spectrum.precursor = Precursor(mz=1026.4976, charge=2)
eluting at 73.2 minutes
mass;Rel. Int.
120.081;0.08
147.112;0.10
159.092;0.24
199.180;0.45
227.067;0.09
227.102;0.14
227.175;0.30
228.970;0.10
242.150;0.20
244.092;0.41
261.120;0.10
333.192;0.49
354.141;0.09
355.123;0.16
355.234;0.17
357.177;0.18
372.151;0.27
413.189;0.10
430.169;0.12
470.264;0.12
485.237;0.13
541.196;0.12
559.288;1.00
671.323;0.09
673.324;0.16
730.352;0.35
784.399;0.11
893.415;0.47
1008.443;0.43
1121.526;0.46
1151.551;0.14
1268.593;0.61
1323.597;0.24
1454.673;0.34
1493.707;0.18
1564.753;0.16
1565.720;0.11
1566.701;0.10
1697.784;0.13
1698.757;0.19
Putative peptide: ILQDQWFLDYGNPEWK (near certain, 99%)
Theoretical neutral mass: 2050.9789 Da | Error: +0.9 ppm | Stretches of unproven order: P13-E14
Marked peaks: {"120.081": "Imm-F", "147.112": "y1", "159.092": "Imm-W", "199.180": "a2", "227.102": "int(PE)", "227.175": "b2", "242.150": "int(LQ)", "244.092": "int(QD)", "333.192": "y2", "355.234": "b3", "357.177": "int(LQD)", "372.151": "int(QDQ)", "430.169": "int(DQW)", "470.264": "b4", "485.237": "int(LQDQ)", "559.288": "y4", "673.324": "y5", "730.352": "y6", "784.399": "b6", "893.415": "y7", "1008.443": "y8", "1121.526": "y9", "1268.593": "y10", "1454.673": "y11", "1493.707": "b12"}

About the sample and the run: Recorded for this sample: organism: Metallosphaera javensis and Candidatus Micrarchaeota ARM-1; material: whole cells; treatment: co-culture with symbiont ARM-1. Digestion: trypsin. The spectra come from Orbitrap Exploris 480, and fragmentation was by HCD.